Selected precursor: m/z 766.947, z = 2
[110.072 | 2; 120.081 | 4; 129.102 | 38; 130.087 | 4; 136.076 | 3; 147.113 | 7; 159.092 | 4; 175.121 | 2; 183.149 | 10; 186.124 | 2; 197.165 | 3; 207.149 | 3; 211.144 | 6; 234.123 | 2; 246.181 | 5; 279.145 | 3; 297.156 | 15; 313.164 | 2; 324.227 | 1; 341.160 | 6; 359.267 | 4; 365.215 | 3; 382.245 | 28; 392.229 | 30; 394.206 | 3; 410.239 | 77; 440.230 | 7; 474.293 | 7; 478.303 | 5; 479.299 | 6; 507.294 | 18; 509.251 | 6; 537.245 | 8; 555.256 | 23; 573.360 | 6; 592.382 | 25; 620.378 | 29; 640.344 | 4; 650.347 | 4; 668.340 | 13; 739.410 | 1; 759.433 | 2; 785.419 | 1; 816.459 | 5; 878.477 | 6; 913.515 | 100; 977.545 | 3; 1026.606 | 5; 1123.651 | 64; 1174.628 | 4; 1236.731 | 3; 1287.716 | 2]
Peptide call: [Gln->pyro-Glu]-QGKLPIPGWVDIVK, 0.99
Chemical formula: C74H117N17O18
Explained intensity: 90%
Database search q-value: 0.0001
From protein: 40S ribosomal protein S19 (BJF96_g7062, A0A2J8BY13)
Location: 26-39
Organism: Verticillium dahliae
Neutral mass: 1531.879 Da
Fragment matches:
147.113,y_1+
246.181,y_2+
359.267,y_3+
474.293,y_4+
573.360,y_5+
759.433,y_6+
816.459,y_7+
913.515,y_8+
1026.606,y_9+
1123.651,y_10+
1236.731,y_11+
297.156,b_3+
410.239,b_4+
507.294,b_5+
620.378,b_6+
1174.628,b_11+
1287.716,b_12+
129.102,y_1-H2O+
130.087,y_1-NH3+
279.145,b_3-H2O+
392.229,b_4-H2O+
382.245,a_4+
479.299,a_5+
592.382,a_6+
183.149,int. LP-CO
186.124,int. GK
211.144,int. LP
324.227,int. LPI
341.160,int. PGW
440.230,int. PGWV
555.256,int. PGWVD
668.340,int. PGWVDI
159.092,imm. W

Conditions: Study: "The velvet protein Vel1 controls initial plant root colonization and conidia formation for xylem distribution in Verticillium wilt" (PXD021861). Organism(s): Verticillium dahliae JR2. Conditions of this sample: strain: JR2; material: mycelium; medium: potato dextrose medium; time: 72 h growth; extract: GFP-Trap affinity pull-down. The enzyme used for digestion was trypsin. Spectra from Q Exactive HF. Peaks come from MaxQuant's processed lists, in which most multiply charged fragments are given as 1+.